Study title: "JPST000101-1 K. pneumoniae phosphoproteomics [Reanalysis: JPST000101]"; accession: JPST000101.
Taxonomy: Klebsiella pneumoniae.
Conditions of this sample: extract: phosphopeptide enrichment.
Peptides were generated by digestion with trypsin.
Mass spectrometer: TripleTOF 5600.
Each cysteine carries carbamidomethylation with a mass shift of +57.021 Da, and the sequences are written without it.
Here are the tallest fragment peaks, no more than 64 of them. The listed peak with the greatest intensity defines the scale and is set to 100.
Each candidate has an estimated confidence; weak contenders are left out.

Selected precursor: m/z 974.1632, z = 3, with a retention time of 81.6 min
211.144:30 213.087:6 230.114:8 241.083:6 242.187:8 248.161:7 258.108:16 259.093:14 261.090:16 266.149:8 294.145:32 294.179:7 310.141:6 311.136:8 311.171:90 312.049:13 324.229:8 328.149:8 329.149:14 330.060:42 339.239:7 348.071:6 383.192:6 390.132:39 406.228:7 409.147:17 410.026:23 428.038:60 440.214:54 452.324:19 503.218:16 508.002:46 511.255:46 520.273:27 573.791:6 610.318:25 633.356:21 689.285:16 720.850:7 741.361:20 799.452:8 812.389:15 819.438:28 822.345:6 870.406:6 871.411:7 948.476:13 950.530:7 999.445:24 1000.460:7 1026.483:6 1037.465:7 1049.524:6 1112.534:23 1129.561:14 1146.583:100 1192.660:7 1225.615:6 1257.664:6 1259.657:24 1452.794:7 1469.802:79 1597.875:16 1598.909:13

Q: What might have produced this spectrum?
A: S[Phospho]LQEAVMEEIIKPILPTEWLNASTK, probability 99%

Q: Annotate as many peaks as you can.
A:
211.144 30 internal PI
213.087 6 ?
230.114 8 internal QE-CO
241.083 6 internal EE-H2O
242.187 8 internal IK
248.161 7 y2
258.108 16 internal QE
259.093 14 internal EE
261.090 16 internal ME
266.149 8 ?
294.145 32 ?
294.179 7 ?
310.141 6 internal PTE-H2O
311.136 8 ?
311.171 90 b3-H3PO4
312.049 13 ?
324.229 8 internal PIL
328.149 8 internal PTE
329.149 14 ?
330.060 42 ?
339.239 7 internal IKP
348.071 6 ?
383.192 6 ?
390.132 39 internal MEE
406.228 7 y4
409.147 17 b3
410.026 23 ?
428.038 60 ?
440.214 54 b4-H3PO4
452.324 19 internal IIKP
503.218 16 internal MEEI
508.002 46 ?
511.255 46 b5-H3PO4
520.273 27 y5
573.791 6 y10(2+)
610.318 25 b6-H3PO4
633.356 21 y6
689.285 16 ?
720.850 7 ?
741.361 20 b7-H3PO4
799.452 8 y14(2+)
812.389 15 ?
819.438 28 y7
822.345 6 ?
870.406 6 b8-H3PO4
871.411 7 ?
948.476 13 y8
950.530 7 ?
999.445 24 b9-H3PO4
1000.460 7 ?
1026.483 6 ?
1037.465 7 ?
1049.524 6 y9
1112.534 23 b10-H3PO4
1129.561 14 y10-NH3
1146.583 100 y10
1192.660 7 ?
1225.615 6 b11-H3PO4
1257.664 6 ?
1259.657 24 y11
1452.794 7 y13-NH3
1469.802 79 y13
1597.875 16 y14
1598.909 13 ?

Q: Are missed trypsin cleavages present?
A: No missed sites.

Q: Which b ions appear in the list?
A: b3.

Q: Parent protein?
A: S-adenosylmethionine synthase (metK, A6TDV1), residues 198 to 222.